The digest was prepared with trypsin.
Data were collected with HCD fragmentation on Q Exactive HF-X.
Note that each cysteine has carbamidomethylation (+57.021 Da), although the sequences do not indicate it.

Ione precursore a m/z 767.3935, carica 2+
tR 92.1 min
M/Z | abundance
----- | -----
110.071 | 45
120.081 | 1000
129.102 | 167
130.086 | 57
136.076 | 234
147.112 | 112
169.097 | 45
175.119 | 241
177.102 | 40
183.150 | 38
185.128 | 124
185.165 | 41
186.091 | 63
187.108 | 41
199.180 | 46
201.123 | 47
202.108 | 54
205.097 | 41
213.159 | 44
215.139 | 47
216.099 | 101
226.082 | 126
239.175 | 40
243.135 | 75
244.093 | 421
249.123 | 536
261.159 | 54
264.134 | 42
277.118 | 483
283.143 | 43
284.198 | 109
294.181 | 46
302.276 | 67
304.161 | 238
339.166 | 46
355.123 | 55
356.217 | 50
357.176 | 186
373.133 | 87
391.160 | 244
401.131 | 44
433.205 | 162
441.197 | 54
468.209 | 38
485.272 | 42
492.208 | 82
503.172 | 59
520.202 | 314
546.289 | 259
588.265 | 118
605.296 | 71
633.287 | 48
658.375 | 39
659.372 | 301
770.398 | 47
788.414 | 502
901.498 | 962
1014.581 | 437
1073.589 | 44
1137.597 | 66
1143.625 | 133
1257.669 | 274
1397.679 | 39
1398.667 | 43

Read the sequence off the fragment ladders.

The 2+ precursor at m/z 767.3935 corresponds to a neutral mass of 1532.772 Da.

y series, read from the C-terminus, beginning at water plus a proton (19.018):
y1 175.119: +156.101 = R
y2 304.161: +129.042 = E
y3 433.205: +129.044 = E
y4 546.289: +113.084 = L/I
y5 659.372: +113.083 = L/I
y6 788.414: +129.042 = E
y7 901.498: +113.084 = L/I
y8 1014.581: +113.083 = L/I
y9 1143.625: +129.044 = E
y10 1257.669: +114.044 = N
Step from the final y ion to the whole peptide (MH+): 276.11 = a gap consistent with E + F

b-ion series, N-terminus onward, starting at 1.007 (a proton):
b2 277.118: +276.111 = a gap consistent with E + F
b3 391.160: +114.042 = N
b4 520.202: +129.042 = E
b5 633.287: +113.085 = L/I

The steps fix (276.111 Da)NELLELLEER, where a mass stands for residues that they leave open. Any L could be I.

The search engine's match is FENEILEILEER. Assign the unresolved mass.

276.111 = FE (calculated 276.111)
Peptide mass: 1532.772 Da (calculated).

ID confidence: confident
What each peak is: {"120.081": "immonium F", "901.498": "y7+", "249.123": "a2+", "788.414": "y6+", "277.118": "b2+", "1014.581": "y8+", "244.093": "internal EN", "520.202": "b4+", "659.372": "y5+", "1257.669": "y10+", "546.289": "y4+", "391.160": "b3+", "175.119": "y1+", "304.161": "y2+", "357.176": "internal NEI", "433.205": "y3+", "1143.625": "y9+", "226.082": "internal EN-H2O", "216.099": "internal EN-CO", "373.133": "internal ENE", "492.208": "a4+", "243.135": "internal EI", "605.296": "a5+", "503.172": "b4-NH3+", "355.123": "internal ENE-H2O", "356.217": "internal EIL", "633.287": "b5+", "215.139": "internal EI-CO", "770.398": "y6-H2O+", "339.166": "internal NEI-H2O"}